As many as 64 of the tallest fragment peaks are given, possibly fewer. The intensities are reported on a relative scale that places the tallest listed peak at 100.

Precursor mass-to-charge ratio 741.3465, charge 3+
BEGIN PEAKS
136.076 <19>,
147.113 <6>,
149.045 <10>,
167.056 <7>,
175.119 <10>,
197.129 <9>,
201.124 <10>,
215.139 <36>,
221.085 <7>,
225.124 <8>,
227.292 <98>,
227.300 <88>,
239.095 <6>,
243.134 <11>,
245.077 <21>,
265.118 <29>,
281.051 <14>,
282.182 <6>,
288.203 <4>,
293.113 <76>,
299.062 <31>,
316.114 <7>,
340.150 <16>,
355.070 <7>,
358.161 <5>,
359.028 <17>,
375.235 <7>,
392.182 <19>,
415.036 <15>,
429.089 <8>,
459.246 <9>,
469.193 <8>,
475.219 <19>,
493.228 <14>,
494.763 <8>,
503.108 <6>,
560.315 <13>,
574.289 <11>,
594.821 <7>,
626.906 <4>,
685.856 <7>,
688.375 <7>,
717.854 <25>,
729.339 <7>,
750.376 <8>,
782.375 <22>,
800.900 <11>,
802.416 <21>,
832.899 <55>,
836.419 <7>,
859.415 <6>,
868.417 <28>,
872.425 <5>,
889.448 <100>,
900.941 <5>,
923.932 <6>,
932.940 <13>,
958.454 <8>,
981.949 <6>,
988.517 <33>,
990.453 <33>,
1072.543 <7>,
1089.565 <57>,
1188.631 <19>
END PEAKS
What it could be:
1. ELDEATESNEAM[Oxidation]GREVNALK, good
Calculated monoisotopic mass: 2221.0169 Da
Mass error: +0.4 ppm
Cleavages seen: 7 of 19
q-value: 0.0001
Protein match: Myosin-11 (MYH11, P35749)
Position in protein: 1906-1925
Species: Homo sapiens
Observed mass: 2221.018 Da
Peak annotations:
147.11,y1+
215.14,a2+
225.12,b2-H2O+
243.13,b2+
316.11,internal DEA
340.15,b3-H2O+
358.16,b3+
469.19,b4-H2O+
685.86,y13-CH4SO++
717.85,y13++
750.38,y14-CH4SO++
782.38,y14++
800.90,y15-CH4SO++
832.90,y15++
836.42,y16-CH4SO++
859.42,y16-H2O++
868.42,y16++
900.94,y17-CH4SO++
923.93,y17-H2O++
932.94,y17++
958.45,y18-CH4SO++
990.45,y18++
Looks chimeric with: YEVTVSNQGQSLR/2 at m/z 740.87, with y1+ 175.12, y2+ 288.20, b2+ 293.11, y3+ 375.24, b3+ 392.18, b4+ 493.23, y5+ 560.32, y6+ 688.38, y7+ 802.42, y8+ 889.45, y9+ 988.52, y10+ 1089.57, y11+ 1188.63

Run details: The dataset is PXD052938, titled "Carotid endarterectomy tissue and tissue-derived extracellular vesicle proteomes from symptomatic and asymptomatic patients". The specimen is from Homo sapiens. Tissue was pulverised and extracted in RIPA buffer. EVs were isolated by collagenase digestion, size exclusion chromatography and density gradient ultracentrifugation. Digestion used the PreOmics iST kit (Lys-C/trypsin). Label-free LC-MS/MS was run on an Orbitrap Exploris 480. The digesting enzyme was trypsin. How were the spectra acquired? On Orbitrap Exploris 480, using HCD.